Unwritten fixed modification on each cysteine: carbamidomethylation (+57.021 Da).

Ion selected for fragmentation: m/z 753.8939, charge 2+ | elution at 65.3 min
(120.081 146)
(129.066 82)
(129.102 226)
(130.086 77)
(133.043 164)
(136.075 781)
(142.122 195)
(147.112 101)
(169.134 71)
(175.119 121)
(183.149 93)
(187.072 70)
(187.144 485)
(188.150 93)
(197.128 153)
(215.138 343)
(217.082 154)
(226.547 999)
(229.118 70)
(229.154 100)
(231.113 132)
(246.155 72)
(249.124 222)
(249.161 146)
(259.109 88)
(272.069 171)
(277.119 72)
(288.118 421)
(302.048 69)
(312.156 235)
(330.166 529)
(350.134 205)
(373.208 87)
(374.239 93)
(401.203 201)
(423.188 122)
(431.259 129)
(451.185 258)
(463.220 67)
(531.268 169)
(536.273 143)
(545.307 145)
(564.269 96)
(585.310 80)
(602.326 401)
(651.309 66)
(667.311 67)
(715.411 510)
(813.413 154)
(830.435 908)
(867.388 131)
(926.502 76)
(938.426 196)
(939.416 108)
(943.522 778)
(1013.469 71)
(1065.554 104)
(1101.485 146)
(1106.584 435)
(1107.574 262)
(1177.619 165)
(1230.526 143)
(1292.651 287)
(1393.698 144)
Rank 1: ITDAYIDLGNGNLK, 0.99
Backbone bonds with an ion: 12 of 13; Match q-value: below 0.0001; Protein: Mpv17 / PMP22 family (Ferpe_0534, H9UAX9); Species: Fervidobacterium pennivorans; Residues whose order the peaks leave open: N12-L13
Explained peaks:
(120.081 146) "?"
(129.066 82) "?"
(129.102 226) "y1-H2O"
(130.086 77) "y1-NH3"
(133.043 164) "?"
(136.075 781) "imm. Y"
(142.122 195) "?"
(147.112 101) "y1"
(169.134 71) "?"
(175.119 121) "?"
(183.149 93) "?"
(187.072 70) "int DA"
(187.144 485) "a2"
(188.150 93) "a2 isotope"
(197.128 153) "b2-H2O"
(215.138 343) "b2"
(217.082 154) "int TD"
(226.547 999) "?"
(229.118 70) "int ID"
(229.154 100) "?"
(231.113 132) "?"
(246.155 72) "?"
(249.124 222) "?"
(249.161 146) "?"
(259.109 88) "?"
(272.069 171) "?"
(277.119 72) "?"
(288.118 421) "int TDA"
(302.048 69) "?"
(312.156 235) "b3-H2O"
(330.166 529) "b3"
(350.134 205) "int DAY"
(373.208 87) "a4"
(374.239 93) "y3"
(401.203 201) "b4"
(423.188 122) "?"
(431.259 129) "y4"
(451.185 258) "int TDAY"
(463.220 67) "int DAYI"
(531.268 169) "?"
(536.273 143) "a5"
(545.307 145) "y5"
(564.269 96) "b5"
(585.310 80) "?"
(602.326 401) "y6"
(651.309 66) "?"
(667.311 67) "?"
(715.411 510) "y7"
(813.413 154) "y8-NH3"
(830.435 908) "y8"
(867.388 131) "?"
(926.502 76) "y9-NH3"
(938.426 196) "?"
(939.416 108) "?"
(943.522 778) "y9"
(1013.469 71) "?"
(1065.554 104) "?"
(1101.485 146) "?"
(1106.584 435) "y10"
(1107.574 262) "?"
(1177.619 165) "y11"
(1230.526 143) "?"
(1292.651 287) "y12"
(1393.698 144) "y13"

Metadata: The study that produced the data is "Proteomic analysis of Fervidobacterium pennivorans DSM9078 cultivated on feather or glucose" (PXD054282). Organism: Fervidobacterium pennivorans DSM 9078. Sample conditions: strain: DSM 9078; genome: CP003260. Digestion enzyme: trypsin. Acquisition instrument: Orbitrap Exploris 480.